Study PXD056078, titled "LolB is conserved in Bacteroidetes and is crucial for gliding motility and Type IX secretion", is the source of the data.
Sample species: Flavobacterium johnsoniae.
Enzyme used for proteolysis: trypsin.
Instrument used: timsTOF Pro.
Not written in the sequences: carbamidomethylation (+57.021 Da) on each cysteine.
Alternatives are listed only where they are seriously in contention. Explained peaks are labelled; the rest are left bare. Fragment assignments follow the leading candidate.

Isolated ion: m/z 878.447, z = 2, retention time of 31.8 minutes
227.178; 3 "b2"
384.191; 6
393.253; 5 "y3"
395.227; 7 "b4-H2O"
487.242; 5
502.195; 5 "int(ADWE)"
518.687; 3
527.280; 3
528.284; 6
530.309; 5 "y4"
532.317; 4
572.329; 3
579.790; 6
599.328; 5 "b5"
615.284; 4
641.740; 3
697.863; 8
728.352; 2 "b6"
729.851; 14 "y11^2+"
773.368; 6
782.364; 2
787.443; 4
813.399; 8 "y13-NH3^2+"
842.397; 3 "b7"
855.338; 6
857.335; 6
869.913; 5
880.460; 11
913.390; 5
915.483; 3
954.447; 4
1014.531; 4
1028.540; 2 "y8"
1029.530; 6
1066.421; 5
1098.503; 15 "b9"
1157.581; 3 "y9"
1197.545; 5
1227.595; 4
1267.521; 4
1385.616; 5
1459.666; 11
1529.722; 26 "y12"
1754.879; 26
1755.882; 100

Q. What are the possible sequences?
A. ILADWENQQQHFVK
Certainty: 99%
Next best: nothing close

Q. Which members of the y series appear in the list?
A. y3, y4, y8, y9, y11 and y12.

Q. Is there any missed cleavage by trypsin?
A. There are none.

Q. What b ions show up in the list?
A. b2, b5, b6, b7 and b9.

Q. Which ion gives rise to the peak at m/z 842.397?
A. At m/z 842.397: b7, corresponding to the first 7 residues (ILADWEN), charge 1+.